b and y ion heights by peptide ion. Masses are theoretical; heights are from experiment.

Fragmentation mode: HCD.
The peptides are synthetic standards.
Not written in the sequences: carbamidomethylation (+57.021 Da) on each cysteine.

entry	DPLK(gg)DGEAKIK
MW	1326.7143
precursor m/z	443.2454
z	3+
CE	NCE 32
147.113: 639 y1
194.650: 20 y3^2
213.087: 559 b2
230.168: 340 y4^2
260.197: 539 y2
284.658: 70 b4^2
294.689: 20 y5^2
323.200: 340 y6^2
326.171: 230 b3
380.714: 230 y7^2
388.292: 340 y3
459.329: 969 y4
501.783: 609 y8^2
558.325: 589 y9^2
568.309: 210 b4
588.372: 210 y5
606.851: 370 y10^2
645.393: 659 y6
683.336: 60 b5
760.420: 999 y7
940.437: 20 b8
1002.558: 120 y8

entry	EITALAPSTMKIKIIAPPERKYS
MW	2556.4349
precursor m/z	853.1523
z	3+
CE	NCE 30
243.134: 258 b2
344.182: 172 b3
397.208: 526 y3
415.219: 354 b4
438.732: 150 y7^2
474.251: 21 y8^2
528.303: 140 b5
553.309: 43 y4
587.335: 11 y10^2
599.340: 75 b6
651.382: 21 y11^2
749.439: 32 b14^2
771.972: 21 y13^2
779.405: 54 y6
837.492: 21 y14^2
841.500: 21 b16^2
876.457: 741 y7
888.016: 32 y15^2
931.532: 43 y16^2
947.495: 354 y8
980.058: 999 y17^2
1015.577: 612 y18^2
1060.579: 247 y9
1072.119: 279 y19^2
1107.638: 183 y20^2
1158.161: 269 y21^2
1173.663: 161 y10
1256.692: 21 b12
1301.758: 107 y11
1414.842: 64 y12
1542.937: 21 y13

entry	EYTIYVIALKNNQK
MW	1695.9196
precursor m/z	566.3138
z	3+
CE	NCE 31
147.113: 150 y1
275.171: 20 y2
293.113: 50 b2
372.722: 20 y6^2
389.214: 20 y3
394.161: 20 b3
408.240: 80 y7^2
464.782: 280 y8^2
503.257: 110 y4
514.317: 270 y9^2
595.848: 999 y10^2
631.352: 130 y5
652.390: 210 y11^2
702.914: 250 y12^2
744.436: 130 y6
784.446: 40 y13^2
815.473: 240 y7
928.557: 200 y8
1027.626: 40 y9
1190.689: 30 y10

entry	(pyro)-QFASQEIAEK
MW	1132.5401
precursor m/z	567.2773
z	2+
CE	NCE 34
147.113: 999 y1
259.108: 220 b2
276.155: 290 y2
330.145: 270 b3
347.193: 839 y3
417.177: 170 b4
460.277: 350 y4
589.319: 769 y5
674.278: 240 b6
717.378: 360 y6
804.410: 609 y7
875.447: 160 y8
987.442: 50 b9

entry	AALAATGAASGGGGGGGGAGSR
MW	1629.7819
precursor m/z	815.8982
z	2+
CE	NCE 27
143.081: 20 b2
175.119: 30 y1
256.166: 340 b3
262.151: 30 y2
319.172: 90 y3
327.203: 340 b4
390.210: 20 y4
398.240: 240 b5
447.231: 30 y5
499.287: 140 b6
502.729: 20 y14^2
504.252: 40 y6
556.309: 190 b7
561.274: 50 y7
566.758: 30 y16^2
617.282: 120 y17^2
618.295: 80 y8
627.346: 280 b8
652.801: 90 y18^2
675.317: 120 y9
688.319: 80 y19^2
698.383: 190 b9
732.338: 150 y10
744.861: 50 y20^2
785.415: 100 b10
789.360: 270 y11
842.437: 20 b11
846.381: 709 y12
899.458: 20 b12
933.413: 999 y13
956.480: 20 b13
1004.450: 749 y14
1013.501: 10 b14
1070.522: 20 b15
1075.488: 310 y15
1127.544: 10 b16
1132.509: 779 y16
1233.557: 639 y17
1304.594: 320 y18
1312.624: 20 b19
1375.631: 90 y19

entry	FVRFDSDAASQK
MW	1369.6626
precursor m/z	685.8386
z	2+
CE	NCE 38
147.113: 190 y1
247.144: 70 b2
275.171: 50 y2
362.203: 130 y3
403.245: 90 b3
433.241: 30 y4
434.203: 100 b7^2
469.722: 40 b8^2
504.278: 40 y5
550.314: 20 b4
665.341: 270 b5
706.337: 20 y7
752.373: 40 b6
821.364: 20 y8
867.400: 999 b7
938.437: 380 b8
968.432: 20 y9
1009.474: 230 b9
1096.506: 120 b10
1224.564: 40 b11

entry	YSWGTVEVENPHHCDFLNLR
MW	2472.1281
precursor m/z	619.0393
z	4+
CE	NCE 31
175.119: 140 y1
251.103: 330 b2
288.203: 50 y2
402.246: 180 y3
436.880: 50 y10^3
474.895: 20 y11^3
515.330: 140 y4
537.761: 300 y8^2
550.932: 30 y13^3
595.251: 40 b5
606.291: 579 y9^2
626.969: 30 y15^3
654.817: 829 y10^2
662.398: 330 y5
694.320: 70 b6
711.838: 250 y11^2
768.847: 70 b13^2
776.360: 729 y12^2
823.362: 60 b7
825.894: 839 y13^2
890.415: 999 y14^2
922.430: 20 b8
937.456: 330 y7
939.949: 270 y15^2
990.473: 150 y16^2
1018.984: 450 y17^2
1074.515: 400 y8
1211.574: 70 y9
1308.627: 120 y10

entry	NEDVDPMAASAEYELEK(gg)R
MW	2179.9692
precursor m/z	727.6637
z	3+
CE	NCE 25
175.119: 130 y1
244.093: 460 b2
359.120: 290 b3
417.257: 110 y2
458.188: 90 b4
476.248: 50 y6^2
540.770: 20 y7^2
546.299: 140 y3
573.215: 120 b5
576.288: 20 y8^2
619.804: 60 y9^2
655.323: 40 y10^2
659.383: 180 y4
670.268: 20 b6
690.841: 110 y11^2
756.362: 50 y12^2
788.426: 220 y5
801.308: 60 b7
804.888: 999 y13^2
862.401: 599 y14^2
872.345: 50 b8
911.936: 180 y15^2
943.383: 60 b9
951.489: 290 y6
969.449: 350 y16^2
1080.532: 200 y7
1151.569: 150 y8
1230.494: 30 b12
1238.601: 210 y9
1309.638: 130 y10
1380.675: 130 y11

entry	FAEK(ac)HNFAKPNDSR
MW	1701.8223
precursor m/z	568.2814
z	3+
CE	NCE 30
219.113: 240 b2
262.151: 679 y2
294.640: 220 y5^2
358.688: 60 y6^2
377.178: 20 y3
385.185: 30 b6^2
458.719: 20 b7^2
467.741: 20 y8^2
491.221: 40 y4
494.238: 20 b8^2
518.261: 30 b4
524.762: 130 y9^2
558.285: 30 b9^2
588.274: 999 y5
593.292: 400 y10^2
655.320: 70 b5
678.344: 290 y11^2
716.369: 150 y6
721.347: 310 b12^2
742.866: 699 y12^2
769.363: 240 b6
778.384: 490 y13^2
787.406: 150 y7
916.431: 100 b7
987.468: 290 b8
1048.517: 90 y9
1115.563: 30 b9
1185.576: 40 y10

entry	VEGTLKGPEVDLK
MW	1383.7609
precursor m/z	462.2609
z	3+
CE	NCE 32
147.113: 448 y1
229.118: 395 b2
260.197: 958 y2
286.140: 21 b3
350.697: 21 y6^2
375.224: 156 y3
443.256: 166 y8^2
474.292: 125 y4
499.798: 73 y9^2
550.322: 52 y10^2
578.832: 395 y11^2
603.335: 42 y5
643.354: 312 y12^2
700.388: 229 y6
757.409: 999 y7
782.441: 31 b8
885.504: 333 y8
911.483: 31 b9
998.588: 62 y9
1010.552: 31 b10

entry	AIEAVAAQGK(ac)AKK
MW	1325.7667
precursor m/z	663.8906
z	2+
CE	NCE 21
147.113: 120 y1
185.128: 150 b2
275.208: 100 y2
314.171: 120 b3
385.208: 480 b4
484.277: 500 b5
507.309: 310 y10^2
555.314: 290 b6
571.830: 969 y11^2
573.372: 150 y5
626.351: 140 b7
701.430: 150 y6
772.468: 579 y7
843.505: 999 y8
942.573: 270 y9
1013.610: 110 y10
1142.653: 150 y11
1180.668: 110 b12

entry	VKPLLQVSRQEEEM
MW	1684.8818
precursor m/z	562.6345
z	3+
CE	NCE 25
150.058: 689 y1
228.171: 160 b2
279.101: 70 y2
340.229: 110 b6^2
389.763: 30 b7^2
408.144: 20 y3
504.227: 30 y8^2
511.329: 60 b9^2
551.392: 20 b5
568.256: 20 y9^2
575.359: 50 b10^2
639.880: 170 b11^2
679.450: 80 b6
704.401: 689 b12^2
729.867: 170 y12^2
768.923: 999 b13^2
778.519: 40 b7
793.914: 20 y13^2
908.378: 100 y7
1007.446: 50 y8

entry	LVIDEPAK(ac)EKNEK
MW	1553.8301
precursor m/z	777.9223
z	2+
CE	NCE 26
147.113: 20 y1
213.160: 420 b2
326.244: 30 b3
390.198: 40 y3
441.271: 150 b4
493.269: 140 y8^2
518.293: 100 y4
557.791: 150 y9^2
570.313: 90 b5
615.304: 190 y10^2
647.336: 30 y5
671.846: 999 y11^2
721.380: 140 y12^2
817.441: 60 y6
888.479: 30 y7
985.531: 789 y8
1037.551: 20 b9
1114.574: 200 y9
1229.601: 390 y10
1342.685: 320 y11
1408.732: 30 b12

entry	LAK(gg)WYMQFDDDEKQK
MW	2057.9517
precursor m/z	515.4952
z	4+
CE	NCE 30
147.113: 200 y1
185.128: 280 b2
266.658: 100 y4^2
275.171: 130 y2
307.176: 30 b4^2
324.172: 90 y5^2
381.685: 240 y6^2
388.708: 70 b5^2
403.266: 150 y3
427.266: 260 b3
428.524: 40 y10^3
439.199: 310 y7^2
454.228: 40 b6^2
512.733: 999 y8^2
532.309: 190 y4
576.762: 490 y9^2
613.346: 260 b4
625.617: 180 y13^3
642.282: 649 y10^2
647.336: 230 y5
649.305: 60 b9^2
723.814: 290 y11^2
762.363: 340 y6
776.409: 500 b5
816.854: 190 y12^2
877.390: 549 y7
907.449: 110 b6
1024.458: 539 y8
1152.517: 60 y9
1283.557: 50 y10